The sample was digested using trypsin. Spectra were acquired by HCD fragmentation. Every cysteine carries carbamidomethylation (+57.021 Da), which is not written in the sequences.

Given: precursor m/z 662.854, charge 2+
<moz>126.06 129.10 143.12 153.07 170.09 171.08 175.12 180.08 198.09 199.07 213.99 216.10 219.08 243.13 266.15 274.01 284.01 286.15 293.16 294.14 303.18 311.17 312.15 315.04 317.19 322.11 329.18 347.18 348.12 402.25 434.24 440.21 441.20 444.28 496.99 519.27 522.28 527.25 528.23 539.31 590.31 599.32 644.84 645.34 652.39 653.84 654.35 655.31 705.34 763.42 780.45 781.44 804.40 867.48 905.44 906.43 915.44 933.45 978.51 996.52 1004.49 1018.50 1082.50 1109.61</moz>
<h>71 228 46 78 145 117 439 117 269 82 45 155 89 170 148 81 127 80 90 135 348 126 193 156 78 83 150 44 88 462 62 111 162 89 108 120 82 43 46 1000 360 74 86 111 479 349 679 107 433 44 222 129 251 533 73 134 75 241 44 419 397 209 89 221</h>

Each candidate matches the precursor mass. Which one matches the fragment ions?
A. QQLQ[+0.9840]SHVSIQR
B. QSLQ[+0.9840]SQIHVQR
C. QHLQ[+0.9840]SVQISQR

Option B. Matching b and y ions: 2 for A, 12 for B and 2 for C.

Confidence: 0.99
Fragment matches: 175.12 is y(1); 198.09 is b(2)-H2O; 199.07 is b(2)-NH3; 216.10 is b(2); 243.13 is int LQ[+0.9840]; 286.15 is y(2)-NH3; 303.18 is y(2); 311.17 is b(3)-H2O; 312.15 is b(3)-NH3; 329.18 is b(3); 402.25 is y(3); 434.24 is y(7)(2+); 440.21 is b(4)-H2O; 441.20 is b(4)-NH3; 522.28 is y(4)-NH3; 527.25 is b(5)-H2O; 528.23 is b(5)-NH3; 539.31 is y(4); 590.31 is y(10)-NH3(2+); 652.39 is y(5); 653.84 is precursor-H2O(2+); 654.35 is precursor-NH3(2+); 763.42 is y(6)-NH3; 780.45 is y(6); 867.48 is y(7); 905.44 is b(8)-H2O; 906.43 is b(8)-NH3; 978.51 is y(8)-H2O; 996.52 is y(8); 1109.61 is y(9)